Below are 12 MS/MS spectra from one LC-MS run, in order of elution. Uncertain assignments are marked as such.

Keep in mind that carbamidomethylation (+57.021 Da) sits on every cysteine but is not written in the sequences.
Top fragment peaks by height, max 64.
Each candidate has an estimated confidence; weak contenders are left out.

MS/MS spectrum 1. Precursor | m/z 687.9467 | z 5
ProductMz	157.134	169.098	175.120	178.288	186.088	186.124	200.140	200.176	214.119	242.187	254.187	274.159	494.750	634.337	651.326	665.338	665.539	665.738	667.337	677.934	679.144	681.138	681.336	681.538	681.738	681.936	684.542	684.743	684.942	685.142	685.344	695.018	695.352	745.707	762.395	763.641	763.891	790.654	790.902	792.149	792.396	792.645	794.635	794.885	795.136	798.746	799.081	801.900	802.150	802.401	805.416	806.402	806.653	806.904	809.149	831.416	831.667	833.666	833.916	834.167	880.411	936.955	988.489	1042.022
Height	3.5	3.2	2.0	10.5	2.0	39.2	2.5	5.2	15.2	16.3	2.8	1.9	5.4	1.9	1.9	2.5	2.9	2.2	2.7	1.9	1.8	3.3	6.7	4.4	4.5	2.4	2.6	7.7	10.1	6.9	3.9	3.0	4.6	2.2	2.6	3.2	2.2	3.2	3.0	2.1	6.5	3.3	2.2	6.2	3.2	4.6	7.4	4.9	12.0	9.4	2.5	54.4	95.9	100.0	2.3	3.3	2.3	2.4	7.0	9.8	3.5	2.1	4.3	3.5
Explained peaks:
- 175.120: y1 +R
- 634.337: y5
- 762.395: y6 +Q
- 988.489: y8 +PE
- 494.750: y8²⁺
- 880.411: y15²⁺
- 936.955: y16²⁺ +L
- 1042.022: y18²⁺ +PL
- 695.018: y18³⁺
- 798.746: y21³⁺ +PTL
- 214.119: b2 +NV
- 186.124: a2
- 684.542: prec-NH3⁵⁺
- 684.743: prec-NH3⁵⁺ isotope
- 684.942: prec-NH3⁵⁺ 2nd isotope
- 685.142: prec-NH3⁵⁺ 3rd isotope
- 695.352: y18³⁺ isotope
- 799.081: y21³⁺ isotope
Ranked matches:
1) NVGDDLNEGKPTLPLLHAMHHGTPEQAQM[Oxidation]IR	90%

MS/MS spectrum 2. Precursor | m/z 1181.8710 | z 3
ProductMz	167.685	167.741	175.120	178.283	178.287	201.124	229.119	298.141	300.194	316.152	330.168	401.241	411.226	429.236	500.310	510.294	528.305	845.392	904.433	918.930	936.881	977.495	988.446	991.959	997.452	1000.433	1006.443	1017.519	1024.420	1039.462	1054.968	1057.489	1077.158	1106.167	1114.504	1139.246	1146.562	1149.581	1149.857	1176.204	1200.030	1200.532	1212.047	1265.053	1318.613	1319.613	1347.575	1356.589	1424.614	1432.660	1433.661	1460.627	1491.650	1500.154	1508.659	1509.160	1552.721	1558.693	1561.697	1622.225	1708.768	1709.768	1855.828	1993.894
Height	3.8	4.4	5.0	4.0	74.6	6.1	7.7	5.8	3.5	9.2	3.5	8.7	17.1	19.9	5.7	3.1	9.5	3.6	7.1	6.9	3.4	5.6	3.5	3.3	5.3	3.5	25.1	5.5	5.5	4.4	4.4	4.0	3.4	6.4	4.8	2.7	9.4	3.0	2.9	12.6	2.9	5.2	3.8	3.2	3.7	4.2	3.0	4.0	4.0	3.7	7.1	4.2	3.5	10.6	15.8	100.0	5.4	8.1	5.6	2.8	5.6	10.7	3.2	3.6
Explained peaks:
- 175.120: y1 +R
- 904.433: y7
- 1017.519: y8 +L
- 1146.562: y9 +E
- 1318.613: y11 +GD
- 1432.660: y12 +N
- 1561.697: y13 +E
- 1708.768: y14 +F
- 1855.828: y15 +F
- 1424.614: y24²⁺
- 1508.659: y26²⁺ +PA
- 229.119: b2 +VE
- 316.152: b3 +S
- 429.236: b4 +L
- 528.305: b5 +V
- 991.959: b18²⁺
- 988.446: y16-NH3²⁺
- 1347.575: y23-NH3²⁺
- 1500.154: y26-NH3²⁺
- 298.141: b3-H2O
- 411.226: b4-H2O
- 510.294: b5-H2O
- 201.124: a2
- 401.241: a4
- 500.310: a5
- 1176.204: prec-NH3³⁺
- 300.194: internal SLV
- 330.168: internal ESL
- 1319.613: y11 isotope
- 1709.768: y14 isotope
Ranked matches:
1) VESLVPAHCEGGSIDHFFENGDELNEQMVQR	90%

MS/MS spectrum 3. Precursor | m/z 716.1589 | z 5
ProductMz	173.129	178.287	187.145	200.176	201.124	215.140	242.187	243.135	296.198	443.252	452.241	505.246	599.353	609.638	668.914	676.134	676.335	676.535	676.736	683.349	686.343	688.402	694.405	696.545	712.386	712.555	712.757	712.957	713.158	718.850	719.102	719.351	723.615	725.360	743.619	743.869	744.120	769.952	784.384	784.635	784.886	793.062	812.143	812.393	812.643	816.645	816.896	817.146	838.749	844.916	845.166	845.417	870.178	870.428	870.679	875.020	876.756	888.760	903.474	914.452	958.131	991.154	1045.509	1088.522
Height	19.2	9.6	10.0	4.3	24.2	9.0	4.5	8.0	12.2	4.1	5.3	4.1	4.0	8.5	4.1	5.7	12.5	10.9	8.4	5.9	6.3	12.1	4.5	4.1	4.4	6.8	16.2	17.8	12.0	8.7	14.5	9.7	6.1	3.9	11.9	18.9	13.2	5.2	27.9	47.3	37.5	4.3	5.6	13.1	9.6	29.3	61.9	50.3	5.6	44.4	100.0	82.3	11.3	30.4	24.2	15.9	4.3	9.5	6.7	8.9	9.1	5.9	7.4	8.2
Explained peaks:
- 505.246: y4
- 683.349: y18³⁺
- 876.756: y23³⁺
- 914.452: y24³⁺ +L
- 958.131: y25³⁺ +M
- 991.154: y26³⁺ +V
- 1045.509: y27³⁺ +Y
- 1088.522: y28³⁺ +E
- 676.134: y29⁵⁺ +I
- 201.124: b2 +VT
- 443.252: b4 +IE
- 296.198: b3-H2O
- 173.129: a2
- 712.555: prec-H2O⁵⁺
- 712.757: prec-NH3⁵⁺
- 676.335: y29⁵⁺ isotope
- 676.535: y29⁵⁺ 2nd isotope
- 676.736: y29⁵⁺ 3rd isotope
- 712.957: prec-NH3⁵⁺ isotope
- 713.158: prec-NH3⁵⁺ 2nd isotope
Ranked matches:
1) VTIEYVMLDHVNDGTEHAHQLAELLKDTPCK	90%

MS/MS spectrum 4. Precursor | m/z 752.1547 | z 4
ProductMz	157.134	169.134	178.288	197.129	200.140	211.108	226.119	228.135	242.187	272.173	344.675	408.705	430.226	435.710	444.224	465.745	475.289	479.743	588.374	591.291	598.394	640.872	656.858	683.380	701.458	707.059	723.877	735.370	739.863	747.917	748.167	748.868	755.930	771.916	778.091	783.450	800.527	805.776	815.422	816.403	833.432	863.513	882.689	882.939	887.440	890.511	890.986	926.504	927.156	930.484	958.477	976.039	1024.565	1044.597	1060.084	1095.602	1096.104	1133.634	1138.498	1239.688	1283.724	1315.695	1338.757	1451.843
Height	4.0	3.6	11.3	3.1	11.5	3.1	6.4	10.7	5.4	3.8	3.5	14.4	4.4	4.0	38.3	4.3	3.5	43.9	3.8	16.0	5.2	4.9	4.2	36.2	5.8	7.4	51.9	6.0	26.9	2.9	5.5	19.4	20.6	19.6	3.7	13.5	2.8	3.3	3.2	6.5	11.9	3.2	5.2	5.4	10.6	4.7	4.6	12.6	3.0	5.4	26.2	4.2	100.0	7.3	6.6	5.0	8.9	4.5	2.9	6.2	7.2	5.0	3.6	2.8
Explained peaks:
- 598.394: y6
- 863.513: y8 +HQ
- 1239.688: y11 +TFQ
- 1338.757: y12 +V
- 1451.843: y13 +L
- 890.986: y16²⁺ +DDV
- 926.504: y17²⁺ +A
- 976.039: y18²⁺ +V
- 1024.565: y19²⁺ +P
- 683.380: y19³⁺
- 1060.084: y20²⁺ +A
- 707.059: y20³⁺
- 1095.602: y21²⁺ +A
- 805.776: y23³⁺ +PQ
- 591.291: b5
- 344.675: b6²⁺ +P
- 816.403: b7 +Q
- 408.705: b7²⁺
- 887.440: b8 +A
- 444.224: b8²⁺
- 958.477: b9 +A
- 479.743: b9²⁺
- 200.140: y2-H2O
- 435.710: b8-NH3²⁺
- 930.484: a9
- 169.134: internal PV-CO
- 197.129: internal PV
- 226.119: internal PQ
- 1096.104: y21²⁺ isotope
Ranked matches:
1) GRDVYPQAAPVADDVLVTFQHQPIGLAK	90%

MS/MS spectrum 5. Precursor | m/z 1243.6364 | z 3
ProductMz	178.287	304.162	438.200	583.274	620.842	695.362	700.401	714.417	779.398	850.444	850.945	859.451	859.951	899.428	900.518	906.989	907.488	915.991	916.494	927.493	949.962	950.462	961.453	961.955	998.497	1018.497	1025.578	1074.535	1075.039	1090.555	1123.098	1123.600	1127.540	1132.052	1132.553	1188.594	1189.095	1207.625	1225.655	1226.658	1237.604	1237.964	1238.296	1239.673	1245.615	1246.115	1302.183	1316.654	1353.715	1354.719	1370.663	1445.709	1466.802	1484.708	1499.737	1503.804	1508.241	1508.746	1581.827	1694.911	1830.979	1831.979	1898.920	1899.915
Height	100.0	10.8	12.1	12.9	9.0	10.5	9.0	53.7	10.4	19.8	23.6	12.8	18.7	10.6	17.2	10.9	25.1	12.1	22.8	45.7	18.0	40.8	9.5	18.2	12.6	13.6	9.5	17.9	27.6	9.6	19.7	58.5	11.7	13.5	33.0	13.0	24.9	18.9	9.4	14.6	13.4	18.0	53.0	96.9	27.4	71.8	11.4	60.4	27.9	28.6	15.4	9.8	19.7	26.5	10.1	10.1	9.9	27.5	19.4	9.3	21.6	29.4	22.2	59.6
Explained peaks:
- 304.162: y2 +ER
- 927.493: y8
- 1090.555: y9 +Y
- 1316.654: y11 +PE
- 1898.920: y16
- 949.962: y16²⁺
- 1025.578: b12
- 1226.658: b14 +SN
- 695.362: b15²⁺ +Y
- 859.451: b18²⁺ +INT
- 1830.979: b19 +I
- 915.991: b19²⁺
- 1508.241: y27-NH3²⁺
- 850.444: b18-H2O²⁺
- 850.945: b18-NH3²⁺
- 906.989: b19-H2O²⁺
- 1237.964: prec-NH3³⁺
- 583.274: internal PVEEQ
- 859.951: b18²⁺ isotope
- 916.494: b19²⁺ isotope
- 1238.296: prec-NH3³⁺ isotope
- 1508.746: y27-NH3²⁺ isotope
- 1831.979: b19 isotope
Ranked matches:
1) KGGVNVAAGTGISNYINTIPVEEQPEYPGNLELER	90%

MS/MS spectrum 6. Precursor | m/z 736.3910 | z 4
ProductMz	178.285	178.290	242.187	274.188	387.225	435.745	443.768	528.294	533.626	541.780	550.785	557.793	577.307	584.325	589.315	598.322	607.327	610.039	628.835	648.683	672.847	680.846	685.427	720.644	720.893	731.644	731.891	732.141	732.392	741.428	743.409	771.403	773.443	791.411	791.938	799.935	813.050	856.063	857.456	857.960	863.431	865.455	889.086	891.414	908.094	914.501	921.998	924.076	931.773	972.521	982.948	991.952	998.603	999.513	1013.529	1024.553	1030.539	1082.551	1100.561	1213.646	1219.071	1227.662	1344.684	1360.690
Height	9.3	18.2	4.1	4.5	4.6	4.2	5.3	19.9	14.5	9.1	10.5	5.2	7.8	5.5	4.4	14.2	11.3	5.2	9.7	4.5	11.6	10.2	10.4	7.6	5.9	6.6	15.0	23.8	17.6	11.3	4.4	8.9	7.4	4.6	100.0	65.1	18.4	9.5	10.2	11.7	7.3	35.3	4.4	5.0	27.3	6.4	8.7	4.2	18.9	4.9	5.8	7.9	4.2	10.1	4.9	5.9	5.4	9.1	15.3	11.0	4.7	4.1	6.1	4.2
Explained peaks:
- 685.427: y7
- 998.603: y10 +NAK
- 799.935: y15²⁺
- 533.626: y15³⁺
- 865.455: y16²⁺ +M
- 577.307: y16³⁺
- 921.998: y17²⁺ +L
- 972.521: y18²⁺ +T
- 648.683: y18³⁺
- 771.403: b7
- 999.513: b9 +LD
- 1100.561: b10 +T
- 550.785: b10²⁺
- 1213.646: b11 +L
- 607.327: b11²⁺
- 1344.684: b12 +M
- 672.847: b12²⁺
- 1082.551: b10-H2O
- 541.780: b10-H2O²⁺
- 598.322: b11-H2O²⁺
- 743.409: a7
- 731.891: prec-H2O⁴⁺
- 732.141: prec-NH3⁴⁺
- 732.392: prec-NH3⁴⁺ isotope
Ranked matches:
1) ERLSLGDLDTLMPQDM[Oxidation]INAKPISAAVK	45%
2) ERLSLGDLDTLM[Oxidation]PQDMINAKPISAAVK	40%

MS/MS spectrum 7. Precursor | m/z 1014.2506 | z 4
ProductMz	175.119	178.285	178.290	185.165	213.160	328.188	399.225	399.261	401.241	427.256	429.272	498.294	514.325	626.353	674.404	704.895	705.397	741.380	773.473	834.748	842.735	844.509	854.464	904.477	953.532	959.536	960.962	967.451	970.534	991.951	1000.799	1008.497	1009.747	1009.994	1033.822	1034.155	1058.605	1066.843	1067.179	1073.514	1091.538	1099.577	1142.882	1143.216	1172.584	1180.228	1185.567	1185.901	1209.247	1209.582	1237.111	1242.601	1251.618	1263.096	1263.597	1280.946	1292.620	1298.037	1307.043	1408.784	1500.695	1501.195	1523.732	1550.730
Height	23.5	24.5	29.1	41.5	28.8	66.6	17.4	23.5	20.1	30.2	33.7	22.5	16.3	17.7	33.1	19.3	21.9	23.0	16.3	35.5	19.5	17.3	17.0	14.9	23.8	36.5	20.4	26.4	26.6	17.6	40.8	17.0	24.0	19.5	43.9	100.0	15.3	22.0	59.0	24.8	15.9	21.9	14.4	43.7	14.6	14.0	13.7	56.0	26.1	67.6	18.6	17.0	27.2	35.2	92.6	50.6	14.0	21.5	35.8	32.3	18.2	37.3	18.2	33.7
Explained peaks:
- 175.119: y1 +R
- 970.534: y9
- 1099.577: y10 +E
- 1408.784: y13 +PVI
- 704.895: y13²⁺
- 213.160: b2 +LV
- 328.188: b3 +D
- 427.256: b4 +V
- 498.294: b5 +A
- 626.353: b6 +Q
- 741.380: b7 +D
- 854.464: b8 +L
- 953.532: b9 +V
- 1263.096: y23-NH3²⁺
- 185.165: a2
- 399.261: a4
- 1009.747: prec-H2O⁴⁺
- 1009.994: prec-NH3⁴⁺
- 399.225: internal VIEG
- 705.397: y13²⁺ isotope
- 1263.597: y23-NH3²⁺ isotope
Ranked matches:
1) LVDVAQDLVVTEDDCGTHEGIM[Oxidation]MTPVIEGGDVKEPLR	45%
2) LVDVAQDLVVTEDDCGTHEGIMM[Oxidation]TPVIEGGDVKEPLR	45%

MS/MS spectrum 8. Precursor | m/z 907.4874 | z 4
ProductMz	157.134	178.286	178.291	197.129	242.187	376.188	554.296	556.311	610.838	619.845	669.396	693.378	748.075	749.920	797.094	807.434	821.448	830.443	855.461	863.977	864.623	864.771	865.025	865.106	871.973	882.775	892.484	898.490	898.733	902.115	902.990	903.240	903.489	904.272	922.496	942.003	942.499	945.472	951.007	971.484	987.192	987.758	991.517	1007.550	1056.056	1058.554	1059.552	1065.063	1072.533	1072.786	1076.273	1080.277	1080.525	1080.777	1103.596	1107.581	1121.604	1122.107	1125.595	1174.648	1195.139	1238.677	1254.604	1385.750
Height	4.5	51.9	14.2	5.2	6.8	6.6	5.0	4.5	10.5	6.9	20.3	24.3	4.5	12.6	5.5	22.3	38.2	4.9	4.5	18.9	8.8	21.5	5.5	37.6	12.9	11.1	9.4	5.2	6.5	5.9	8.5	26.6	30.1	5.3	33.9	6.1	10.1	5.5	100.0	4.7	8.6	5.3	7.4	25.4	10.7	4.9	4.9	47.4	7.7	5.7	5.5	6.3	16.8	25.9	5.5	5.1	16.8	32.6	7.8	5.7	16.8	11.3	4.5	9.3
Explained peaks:
- 1174.648: y10
- 821.448: y15²⁺
- 871.973: y16²⁺ +T
- 922.496: y17²⁺ +T
- 951.007: y18²⁺ +G
- 1007.550: y19²⁺ +I
- 1065.063: y20²⁺ +D
- 1121.604: y21²⁺ +I
- 748.075: y21³⁺
- 1195.139: y22²⁺ +F
- 797.094: y22³⁺
- 556.311: b5
- 669.396: b6 +I
- 1125.595: b11
- 1238.677: b12 +L
- 619.845: b12²⁺
- 1385.750: b13 +F
- 693.378: b13²⁺
- 749.920: b14²⁺ +I
- 807.434: b15²⁺ +D
- 863.977: b16²⁺ +I
- 892.484: b17²⁺ +G
- 942.003: y18-H2O²⁺
- 942.499: y18-NH3²⁺
- 1056.056: y20-H2O²⁺
- 1107.581: b11-H2O
- 554.296: b11-H2O²⁺
- 610.838: b12-H2O²⁺
- 855.461: b16-NH3²⁺
- 902.990: prec-H2O⁴⁺
- 903.240: prec-NH3⁴⁺
- 376.188: internal FID
- 903.489: prec-NH3⁴⁺ isotope
- 1122.107: y21²⁺ isotope
Ranked matches:
1) KVAEQIPNGSTLFIDIGTTPEAVAHALLNHSNLR	90%

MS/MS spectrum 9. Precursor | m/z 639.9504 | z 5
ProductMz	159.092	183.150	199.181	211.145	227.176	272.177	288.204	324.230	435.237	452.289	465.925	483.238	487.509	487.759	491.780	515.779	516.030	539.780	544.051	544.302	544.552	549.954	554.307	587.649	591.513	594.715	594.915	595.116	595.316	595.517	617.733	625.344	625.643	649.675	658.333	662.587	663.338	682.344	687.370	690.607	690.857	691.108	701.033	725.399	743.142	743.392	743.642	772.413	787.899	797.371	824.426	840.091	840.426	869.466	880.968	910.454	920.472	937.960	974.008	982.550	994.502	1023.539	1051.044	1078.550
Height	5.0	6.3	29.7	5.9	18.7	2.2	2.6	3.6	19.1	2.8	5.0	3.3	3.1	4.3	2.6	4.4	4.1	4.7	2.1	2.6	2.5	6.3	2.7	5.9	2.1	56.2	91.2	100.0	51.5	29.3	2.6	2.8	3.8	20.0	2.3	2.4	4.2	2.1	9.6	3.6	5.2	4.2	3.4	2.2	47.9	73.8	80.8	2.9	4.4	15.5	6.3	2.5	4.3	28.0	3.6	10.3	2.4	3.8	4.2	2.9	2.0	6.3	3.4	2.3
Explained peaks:
- 288.204: y2 +LR
- 554.307: y4 +HE
- 625.344: y5 +A
- 772.413: y6 +F
- 869.466: y7 +P
- 435.237: y7²⁺
- 982.550: y8 +L
- 491.780: y8²⁺
- 465.925: y11³⁺ +YHL
- 824.426: y13²⁺ +HD
- 549.954: y13³⁺
- 880.968: y14²⁺ +I
- 587.649: y14³⁺
- 974.008: y15²⁺ +W
- 649.675: y15³⁺
- 687.370: y16³⁺ +I
- 840.091: y20³⁺
- 920.472: y22³⁺ +LQ
- 594.715: y24⁵⁺ +PL
- 227.176: b2 +LL
- 324.230: b3 +P
- 1023.539: b9
- 1051.044: b17²⁺
- 701.033: b17³⁺
- 199.181: a2
- 452.289: internal PLLQ
- 682.344: internal PLLQDD
- 159.092: imm(W)
- 594.915: y24⁵⁺ isotope
- 595.116: y24⁵⁺ 2nd isotope
- 595.316: y24⁵⁺ 3rd isotope
- 840.426: y20³⁺ isotope
Ranked matches:
1) LLPLLQDDDIIWIHDYHLLPFAHELR	99%

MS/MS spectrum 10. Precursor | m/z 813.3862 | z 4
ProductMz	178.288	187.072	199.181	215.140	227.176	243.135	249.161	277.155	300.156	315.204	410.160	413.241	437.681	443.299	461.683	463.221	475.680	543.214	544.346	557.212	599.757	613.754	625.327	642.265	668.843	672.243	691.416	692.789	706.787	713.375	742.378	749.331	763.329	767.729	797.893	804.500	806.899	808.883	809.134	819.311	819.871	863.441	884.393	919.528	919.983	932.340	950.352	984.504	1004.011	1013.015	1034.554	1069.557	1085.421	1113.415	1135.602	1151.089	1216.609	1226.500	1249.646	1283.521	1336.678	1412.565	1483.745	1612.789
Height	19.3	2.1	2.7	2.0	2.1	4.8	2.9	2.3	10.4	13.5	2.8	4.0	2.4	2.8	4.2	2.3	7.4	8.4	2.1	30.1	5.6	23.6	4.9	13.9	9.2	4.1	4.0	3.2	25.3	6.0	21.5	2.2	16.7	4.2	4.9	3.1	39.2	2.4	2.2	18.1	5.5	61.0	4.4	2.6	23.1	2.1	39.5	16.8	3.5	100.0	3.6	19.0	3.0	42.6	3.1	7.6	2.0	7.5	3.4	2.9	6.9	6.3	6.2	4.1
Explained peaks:
- 315.204: y3 +PAK
- 443.299: y4 +K
- 544.346: y5 +T
- 691.416: y6 +F
- 804.500: y7 +L
- 919.528: y8 +D
- 1034.554: y9 +D
- 1135.602: y10 +T
- 1249.646: y11 +N
- 625.327: y11²⁺
- 1336.678: y12 +S
- 668.843: y12²⁺
- 1483.745: y13 +F
- 742.378: y13²⁺
- 1612.789: y14 +E
- 806.899: y14²⁺
- 863.441: y15²⁺ +I
- 919.983: y16²⁺ +L
- 984.504: y17²⁺ +E
- 1013.015: y18²⁺ +G
- 1069.557: y19²⁺ +L
- 713.375: y19³⁺
- 1151.089: y20²⁺ +Y
- 767.729: y20³⁺
- 1216.609: y21²⁺ +M
- 672.243: b6
- 819.311: b7 +F
- 410.160: b7²⁺
- 950.352: b8 +M
- 475.680: b8²⁺
- 1113.415: b9 +Y
- 557.212: b9²⁺
- 1226.500: b10 +L
- 613.754: b10²⁺
- 1283.521: b11 +G
- 642.265: b11²⁺
- 1412.565: b12 +E
- 706.787: b12²⁺
- 763.329: b13²⁺ +L
- 819.871: b14²⁺ +I
- 884.393: b15²⁺ +E
- 797.893: y14-H2O²⁺
- 1004.011: y18-H2O²⁺
- 932.340: b8-H2O
- 1085.421: a9
- 808.883: prec-H2O⁴⁺
- 809.134: prec-NH3⁴⁺
- 187.072: internal GE
- 199.181: internal LI-CO
- 215.140: internal EL-CO
- 227.176: internal LI
- 243.135: internal EL
- 249.161: internal YL-CO
- 277.155: internal YL
- 300.156: internal LGE
- 413.241: internal LGEL
- 463.221: internal YLGE
Ranked matches:
1) CSDHTAFMYLGELIEFSNTDDLFTKPAK	99%

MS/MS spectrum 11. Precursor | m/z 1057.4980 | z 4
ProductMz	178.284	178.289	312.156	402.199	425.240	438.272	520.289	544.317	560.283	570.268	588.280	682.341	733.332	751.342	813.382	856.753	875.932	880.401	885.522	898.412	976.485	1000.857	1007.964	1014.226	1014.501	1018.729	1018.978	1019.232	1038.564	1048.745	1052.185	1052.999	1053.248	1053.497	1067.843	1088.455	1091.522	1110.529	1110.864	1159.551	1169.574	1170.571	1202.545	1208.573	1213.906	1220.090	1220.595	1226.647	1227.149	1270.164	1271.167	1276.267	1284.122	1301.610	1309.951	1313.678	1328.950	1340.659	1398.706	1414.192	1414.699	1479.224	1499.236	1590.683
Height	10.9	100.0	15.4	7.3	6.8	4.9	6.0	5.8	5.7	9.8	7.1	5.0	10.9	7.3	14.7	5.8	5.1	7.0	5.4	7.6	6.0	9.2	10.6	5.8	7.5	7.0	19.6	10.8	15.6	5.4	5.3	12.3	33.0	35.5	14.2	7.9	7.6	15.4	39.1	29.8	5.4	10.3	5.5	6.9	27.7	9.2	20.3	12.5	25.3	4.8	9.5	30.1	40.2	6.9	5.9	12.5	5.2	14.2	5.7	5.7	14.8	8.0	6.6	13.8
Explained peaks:
- 1014.501: y9
- 875.932: y16²⁺
- 1169.574: y21²⁺
- 1220.090: y22²⁺ +T
- 1284.122: y24²⁺ +GA
- 1340.659: y25²⁺ +I
- 1414.192: y26²⁺ +F
- 1067.843: y29³⁺ +NME
- 1091.522: y30³⁺ +A
- 1110.529: y31³⁺ +G
- 1159.551: y32³⁺ +F
- 1213.906: y33³⁺ +Y
- 402.199: b5
- 588.280: b6 +W
- 751.342: b7 +Y
- 898.412: b8 +F
- 570.268: b6-H2O
- 733.332: b7-H2O
- 880.401: b8-H2O
- 560.283: a6
- 1052.999: prec-H2O⁴⁺
- 1053.248: prec-NH3⁴⁺
- 1053.497: prec-NH3⁴⁺ isotope
- 1110.864: y31³⁺ isotope
- 1220.595: y22²⁺ isotope
- 1414.699: y26²⁺ isotope
Ranked matches:
1) GVSGTWYFGANMEFIGATMQQTVHAEQSAISHAWLSGEK	90%

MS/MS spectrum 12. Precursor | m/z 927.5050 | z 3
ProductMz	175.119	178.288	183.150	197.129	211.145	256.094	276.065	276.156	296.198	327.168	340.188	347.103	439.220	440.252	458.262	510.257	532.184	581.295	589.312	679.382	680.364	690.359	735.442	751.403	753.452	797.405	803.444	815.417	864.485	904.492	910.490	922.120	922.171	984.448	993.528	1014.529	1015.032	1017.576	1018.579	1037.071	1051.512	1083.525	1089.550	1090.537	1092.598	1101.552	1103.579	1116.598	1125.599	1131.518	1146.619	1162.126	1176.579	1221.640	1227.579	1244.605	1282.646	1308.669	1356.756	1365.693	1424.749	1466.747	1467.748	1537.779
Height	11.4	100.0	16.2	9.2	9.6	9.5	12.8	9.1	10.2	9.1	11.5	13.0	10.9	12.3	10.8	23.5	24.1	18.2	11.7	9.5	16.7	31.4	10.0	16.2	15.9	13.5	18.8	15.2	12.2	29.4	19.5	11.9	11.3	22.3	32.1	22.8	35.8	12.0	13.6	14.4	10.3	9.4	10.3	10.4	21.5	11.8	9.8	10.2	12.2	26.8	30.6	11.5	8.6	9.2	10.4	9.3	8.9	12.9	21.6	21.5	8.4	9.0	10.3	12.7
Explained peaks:
- 175.119: y1 +R
- 589.312: y4 +EWV
- 690.359: y5 +T
- 803.444: y6 +L
- 904.492: y7 +T
- 1017.576: y8 +L
- 1146.619: y9 +E
- 1356.756: y11 +PI
- 1014.529: y17²⁺
- 1162.126: y20²⁺ +PVV
- 458.262: b5
- 753.452: b8 +PVV
- 1424.749: b14
- 327.168: b4-H2O
- 440.252: b5-H2O
- 735.442: b8-H2O
- 296.198: internal PVV
- 340.188: internal PIE
- 1015.032: y17²⁺ isotope
- 1018.579: y8 isotope
Ranked matches:
1) SLGSLPVVPLSMENPIELTLTEWVR	90%

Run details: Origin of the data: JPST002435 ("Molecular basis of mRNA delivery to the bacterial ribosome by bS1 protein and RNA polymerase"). Material from Escherichia coli was analysed. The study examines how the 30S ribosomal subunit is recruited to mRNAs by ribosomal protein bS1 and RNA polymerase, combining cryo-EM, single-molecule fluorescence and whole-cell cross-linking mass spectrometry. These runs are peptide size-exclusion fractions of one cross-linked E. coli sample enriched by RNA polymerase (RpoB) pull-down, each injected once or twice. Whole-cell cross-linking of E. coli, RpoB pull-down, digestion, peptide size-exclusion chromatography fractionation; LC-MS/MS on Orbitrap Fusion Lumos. Conditions of this sample: fraction: peptide SEC fraction 6. Cleaved with trypsin. Run on Orbitrap Fusion Lumos, fragmented with HCD.